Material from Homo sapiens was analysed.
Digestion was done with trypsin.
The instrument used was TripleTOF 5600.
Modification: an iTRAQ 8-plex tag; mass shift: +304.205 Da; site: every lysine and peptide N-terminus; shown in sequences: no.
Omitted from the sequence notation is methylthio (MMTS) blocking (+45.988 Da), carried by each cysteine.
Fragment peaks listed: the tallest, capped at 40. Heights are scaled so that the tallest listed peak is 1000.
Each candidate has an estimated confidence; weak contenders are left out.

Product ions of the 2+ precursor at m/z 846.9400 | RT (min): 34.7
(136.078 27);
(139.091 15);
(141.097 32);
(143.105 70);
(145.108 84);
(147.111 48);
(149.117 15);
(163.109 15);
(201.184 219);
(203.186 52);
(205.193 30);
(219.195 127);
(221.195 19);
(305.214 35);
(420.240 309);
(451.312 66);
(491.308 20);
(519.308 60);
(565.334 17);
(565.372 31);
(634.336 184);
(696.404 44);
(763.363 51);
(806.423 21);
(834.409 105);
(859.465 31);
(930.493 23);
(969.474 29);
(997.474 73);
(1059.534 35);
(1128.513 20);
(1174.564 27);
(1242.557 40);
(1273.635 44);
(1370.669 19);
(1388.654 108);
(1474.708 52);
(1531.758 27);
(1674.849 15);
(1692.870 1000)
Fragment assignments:
* 136.08 = immonium Y
* 305.21 = tag ion
* 420.24 = b1
* 451.31 = y1
* 491.31 = a2
* 519.31 = b2
* 565.37 = y2
* 634.34 = b3
* 696.40 = y3
* 763.36 = b4
* 834.41 = b5
* 859.47 = y4
* 930.49 = y5
* 969.47 = a6
* 997.47 = b6
* 1059.53 = y6
* 1128.51 = b7
* 1174.56 = y7
* 1242.56 = b8
* 1273.64 = y8
* 1692.87 = p
Proposed peptides:
#1 DVDEAYMNK [0.99]
Explained intensity: 70%
Backbone bonds with an ion: 8 of 8
Species: Homo sapiens
Neutral mass: 1691.865 Da
Order not fixed by the main ion series: none